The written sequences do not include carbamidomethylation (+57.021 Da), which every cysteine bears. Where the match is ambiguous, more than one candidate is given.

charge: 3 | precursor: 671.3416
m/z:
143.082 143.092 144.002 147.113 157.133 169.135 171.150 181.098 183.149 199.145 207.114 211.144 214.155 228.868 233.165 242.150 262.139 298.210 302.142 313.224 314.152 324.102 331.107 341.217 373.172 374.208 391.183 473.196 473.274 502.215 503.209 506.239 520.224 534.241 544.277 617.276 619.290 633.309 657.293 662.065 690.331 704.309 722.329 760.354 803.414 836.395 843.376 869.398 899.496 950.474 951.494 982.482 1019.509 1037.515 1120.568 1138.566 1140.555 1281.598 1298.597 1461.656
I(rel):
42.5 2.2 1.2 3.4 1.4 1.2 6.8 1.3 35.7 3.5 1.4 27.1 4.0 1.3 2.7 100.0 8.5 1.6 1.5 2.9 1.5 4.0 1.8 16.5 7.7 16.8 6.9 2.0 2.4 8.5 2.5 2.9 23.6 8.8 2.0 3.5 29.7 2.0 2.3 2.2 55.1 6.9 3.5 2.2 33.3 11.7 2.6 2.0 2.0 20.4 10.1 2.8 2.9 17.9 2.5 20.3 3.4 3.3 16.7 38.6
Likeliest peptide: (carb)-VVVPIYCTSFLAVEEDK
Probability correct: 0.99
PTMs: carbamylation on the N-terminus
Molecular formula: C91H142N20O29S
Explained intensity: 88%
Protein's organism: Homo sapiens
Annotated peaks: 143.082 = b1, 147.113 = y1, 171.150 = VV-CO internal, 183.149 = PI-CO internal, 199.145 = VV internal, 211.144 = PI internal, 214.155 = a2, 242.150 = b2, 262.139 = y2, 313.224 = a3, 324.102 = YC internal, 341.217 = b3, 373.172 = y3-H2O, 374.208 = PIY internal, 391.183 = y3, 473.274 = VPIY internal, 502.215 = y4-H2O, 520.224 = y4, 534.241 = PIYC internal, 619.290 = y5, 690.331 = y6, 722.329 = y12-H2O++, 803.414 = y7, 836.395 = y14++, 950.474 = y8, 1019.509 = y9-H2O, 1037.515 = y9, 1138.566 = y10, 1298.597 = y11, 1461.656 = y12

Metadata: Taxon: Homo sapiens. Experimental condition: strain: U2OS; treatment: hydroxyurea; time: 2 h; extract: His10-SUMO-2 conjugate purification (denaturing). Digestion of the proteins employed trypsin. Precursors were fragmented using HCD.